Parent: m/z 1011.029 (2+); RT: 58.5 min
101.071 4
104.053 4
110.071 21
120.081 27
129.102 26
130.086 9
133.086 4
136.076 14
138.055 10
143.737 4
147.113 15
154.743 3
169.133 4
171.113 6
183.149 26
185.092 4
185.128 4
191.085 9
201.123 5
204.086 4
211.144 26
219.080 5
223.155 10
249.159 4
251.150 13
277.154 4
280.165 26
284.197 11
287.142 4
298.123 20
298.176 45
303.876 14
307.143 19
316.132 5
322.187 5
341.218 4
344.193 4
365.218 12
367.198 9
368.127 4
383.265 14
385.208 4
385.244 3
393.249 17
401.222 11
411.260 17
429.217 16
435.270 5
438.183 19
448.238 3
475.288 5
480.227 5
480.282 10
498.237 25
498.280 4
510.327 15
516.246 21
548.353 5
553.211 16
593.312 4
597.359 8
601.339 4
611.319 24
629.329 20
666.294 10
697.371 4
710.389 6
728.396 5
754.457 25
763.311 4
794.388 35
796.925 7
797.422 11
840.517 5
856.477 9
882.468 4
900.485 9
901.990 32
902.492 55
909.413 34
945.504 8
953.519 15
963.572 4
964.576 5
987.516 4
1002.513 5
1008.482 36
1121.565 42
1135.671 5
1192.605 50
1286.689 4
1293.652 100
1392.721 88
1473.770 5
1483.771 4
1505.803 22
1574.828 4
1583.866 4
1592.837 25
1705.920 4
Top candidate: MSPLSIVTALVDKIDMC[+57.0215]K
Confidence: 0.99
Modifications: carbamidomethylation on C17; Matched intensity: 74%; Bond coverage: 17 of 17; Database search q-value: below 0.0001; Protein match: Acyl-coenzyme A thioesterase 9, mitochondrial (ACOT9, Q9Y305); Taxon: Homo sapiens
Peak labels: 147.113 (y_1), 307.143 (y_2), 438.183 (y_3), 553.211 (y_4), 666.294 (y_5), 794.388 (y_6), 909.413 (y_7), 1008.482 (y_8), 1121.565 (y_9), 1192.605 (y_10), 1293.652 (y_11), 1392.721 (y_12), 1505.803 (y_13), 1592.837 (y_14), 796.925 (y_14++), 1705.920 (y_15), 901.990 (y_16++), 945.504 (y_17++), 219.080 (b_2), 316.132 (b_3), 429.217 (b_4), 516.246 (b_5), 629.329 (b_6), 728.396 (b_7), 900.485 (b_9), 1583.866 (b_15), 129.102 (y_1-H2O), 130.086 (y_1-NH3), 1574.828 (y_14-H2O), 298.123 (b_3-H2O), 498.237 (b_5-H2O), 611.319 (b_6-H2O), 710.389 (b_7-H2O), 882.468 (b_9-H2O), 191.085 (a_2), 401.222 (a_4), 601.339 (a_6), 1002.513 (prec-NH3++), 183.149 (internal PL-CO), 185.092 (internal SP), 185.128 (internal AL), 201.123 (internal LS), 211.144 (internal PL), 280.165 (internal SPL-H2O), 284.197 (internal ALV), 298.176 (internal SPL), 385.208 (internal SPLS), 385.244 (internal IVTA), 411.260 (internal PLSI), 510.327 (internal PLSIV), 104.053 (immonium M), 797.422 (y_14++ M+1), 902.492 (y_16++ M+1)

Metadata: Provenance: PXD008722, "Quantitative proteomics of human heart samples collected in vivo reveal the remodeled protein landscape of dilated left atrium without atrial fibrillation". Taxon: Homo sapiens. Sample details: material: right atrium biopsy; clinical group: mitral valve regurgitation; fraction: 6. Peptides were produced with trypsin as the protease. For these measurements the instrument was Q Exactive and fragmentation was done by HCD.